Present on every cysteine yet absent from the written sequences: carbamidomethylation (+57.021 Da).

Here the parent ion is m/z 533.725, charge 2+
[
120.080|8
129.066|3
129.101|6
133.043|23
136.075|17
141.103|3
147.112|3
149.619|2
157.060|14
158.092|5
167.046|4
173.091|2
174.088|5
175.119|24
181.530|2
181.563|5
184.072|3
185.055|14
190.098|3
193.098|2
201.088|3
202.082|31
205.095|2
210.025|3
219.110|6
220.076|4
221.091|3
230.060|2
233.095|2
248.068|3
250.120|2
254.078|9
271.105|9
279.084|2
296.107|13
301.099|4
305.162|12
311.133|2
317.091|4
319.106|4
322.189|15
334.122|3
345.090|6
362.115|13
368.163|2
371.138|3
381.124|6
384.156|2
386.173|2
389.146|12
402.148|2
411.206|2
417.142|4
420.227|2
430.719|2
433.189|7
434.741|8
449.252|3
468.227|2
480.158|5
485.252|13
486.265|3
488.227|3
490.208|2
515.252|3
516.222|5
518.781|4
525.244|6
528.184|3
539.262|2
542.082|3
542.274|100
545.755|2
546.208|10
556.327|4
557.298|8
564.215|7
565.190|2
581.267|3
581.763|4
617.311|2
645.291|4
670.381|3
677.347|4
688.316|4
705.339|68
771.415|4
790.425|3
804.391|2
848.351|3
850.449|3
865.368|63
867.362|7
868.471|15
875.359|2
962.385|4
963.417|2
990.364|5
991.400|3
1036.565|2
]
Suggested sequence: SNCYGYFR (confident, 99%)
Elemental formula: C47H63N13O14S
Share of listed intensity explained: 61%
Backbone bonds with an ion: 7 of 7
Observed mass: 1065.435 Da
Peak annotations: y1 +R at 175.119, y2 +F at 322.189, y3 +Y at 485.252, y4 +G at 542.274, y5 +Y at 705.339, y6 +C at 865.368, y6^2 at 433.189, y7^2 +N at 490.208, b2 +SN at 202.082, b3 +C at 362.115, y1-17 at 158.092, y2-17 at 305.162, y3-17 at 468.227, y4-17 at 525.244, y5-17 at 688.316, y7-17 at 962.385, b2-18 at 184.072, b2-17 at 185.055, b3-17 at 345.090, a2 at 174.088, a3 at 334.122, int(YG-28) at 193.098, int(YG) at 221.091, int(GYF) at 368.163, int(CYG) at 381.124, int(YGY) at 384.156, immonium F at 120.080, immonium C(cam) at 133.043, immonium Y at 136.075

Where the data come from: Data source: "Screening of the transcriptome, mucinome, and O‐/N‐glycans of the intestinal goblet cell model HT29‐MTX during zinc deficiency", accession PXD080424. The sample analysed here came from Homo sapiens. Peptides were generated by digestion with trypsin. These are HCD spectra acquired on Orbitrap Eclipse.